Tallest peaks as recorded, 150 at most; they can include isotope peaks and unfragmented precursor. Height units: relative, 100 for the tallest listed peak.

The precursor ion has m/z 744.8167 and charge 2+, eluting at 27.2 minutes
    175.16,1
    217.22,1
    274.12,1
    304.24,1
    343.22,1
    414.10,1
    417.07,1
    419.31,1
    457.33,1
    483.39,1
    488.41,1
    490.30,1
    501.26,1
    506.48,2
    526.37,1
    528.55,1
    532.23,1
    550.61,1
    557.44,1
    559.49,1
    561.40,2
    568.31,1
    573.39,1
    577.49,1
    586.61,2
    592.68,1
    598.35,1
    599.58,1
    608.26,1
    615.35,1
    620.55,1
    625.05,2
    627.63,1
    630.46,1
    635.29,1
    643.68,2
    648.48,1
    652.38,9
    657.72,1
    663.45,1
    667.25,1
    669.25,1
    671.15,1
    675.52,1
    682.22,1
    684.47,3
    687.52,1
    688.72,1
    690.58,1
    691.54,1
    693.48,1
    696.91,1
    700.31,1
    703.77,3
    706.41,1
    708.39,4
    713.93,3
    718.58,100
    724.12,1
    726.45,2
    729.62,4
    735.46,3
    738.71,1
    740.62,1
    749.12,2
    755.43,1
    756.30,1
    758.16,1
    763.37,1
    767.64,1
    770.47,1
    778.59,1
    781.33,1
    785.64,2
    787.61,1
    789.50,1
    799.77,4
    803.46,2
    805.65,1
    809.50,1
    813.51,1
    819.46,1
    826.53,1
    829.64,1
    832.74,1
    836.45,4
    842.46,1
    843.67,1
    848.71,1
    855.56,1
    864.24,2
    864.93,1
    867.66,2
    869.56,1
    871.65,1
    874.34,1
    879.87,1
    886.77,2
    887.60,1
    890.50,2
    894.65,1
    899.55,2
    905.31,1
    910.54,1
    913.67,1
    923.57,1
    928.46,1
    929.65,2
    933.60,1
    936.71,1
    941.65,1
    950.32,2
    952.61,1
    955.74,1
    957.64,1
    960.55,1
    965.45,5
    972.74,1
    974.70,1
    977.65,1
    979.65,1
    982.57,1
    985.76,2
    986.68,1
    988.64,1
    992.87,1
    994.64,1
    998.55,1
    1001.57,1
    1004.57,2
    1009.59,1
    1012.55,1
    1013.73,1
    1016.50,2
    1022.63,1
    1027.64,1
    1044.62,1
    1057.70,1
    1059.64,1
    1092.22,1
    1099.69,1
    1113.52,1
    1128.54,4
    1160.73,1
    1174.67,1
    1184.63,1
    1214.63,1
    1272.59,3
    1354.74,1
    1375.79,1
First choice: TDGSYEQFAADER
Estimated confidence: very likely
Competing matches: none
Neutral mass: 1487.619 Da
Labelled peaks: y5 (561.40), y6 (708.39), y7 (836.45), y8 (965.45), y9 (1128.54), y11 (1272.59)

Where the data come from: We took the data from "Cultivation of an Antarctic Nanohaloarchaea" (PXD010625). Conditions of this sample: run type: fraction series; organism: Candidatus Nanohaloarchaeum antarcticus with Halorubrum lacusprofundi (enrichment co-culture); material: cells (whole cell protein extract); extract: SDS-PAGE gel slice, in-gel trypsin digest; fraction: gel slice below 52 kDa. Peptides were generated by digestion with trypsin. Measured on Orbitrap Fusion Lumos. Fragment m/z values are accurate only to about 0.5.